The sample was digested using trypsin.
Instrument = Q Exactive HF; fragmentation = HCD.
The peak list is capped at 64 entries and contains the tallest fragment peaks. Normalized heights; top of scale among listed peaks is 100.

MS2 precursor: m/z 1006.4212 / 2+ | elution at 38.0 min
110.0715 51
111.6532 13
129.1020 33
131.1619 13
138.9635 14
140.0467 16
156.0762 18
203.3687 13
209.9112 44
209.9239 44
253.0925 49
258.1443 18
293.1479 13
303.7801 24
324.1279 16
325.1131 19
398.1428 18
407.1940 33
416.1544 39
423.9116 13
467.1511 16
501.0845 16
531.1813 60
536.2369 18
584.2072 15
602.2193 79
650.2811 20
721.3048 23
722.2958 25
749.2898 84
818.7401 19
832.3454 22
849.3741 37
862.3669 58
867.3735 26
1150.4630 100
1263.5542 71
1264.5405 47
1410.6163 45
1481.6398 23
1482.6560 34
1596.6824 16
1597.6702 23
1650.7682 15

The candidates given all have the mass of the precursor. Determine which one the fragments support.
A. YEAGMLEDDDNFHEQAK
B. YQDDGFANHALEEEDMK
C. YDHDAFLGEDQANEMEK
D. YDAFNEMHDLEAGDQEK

C

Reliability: confident
Peaks accounted for: 110.0715 (Imm-H), 129.1020 (y1-H2O), 253.0925 (int DH), 258.1443 (y2-H2O), 324.1279 (int HDA), 398.1428 (b3-H2O), 407.1940 (y3), 416.1544 (b3), 531.1813 (b4), 536.2369 (y4), 584.2072 (b5-H2O), 602.2193 (b5), 650.2811 (y5), 749.2898 (b6), 832.3454 (y7-NH3), 849.3741 (y7), 862.3669 (b7), 867.3735 (y15 2+), 1150.4630 (y10), 1263.5542 (y11), 1410.6163 (y12), 1481.6398 (y13), 1596.6824 (y14)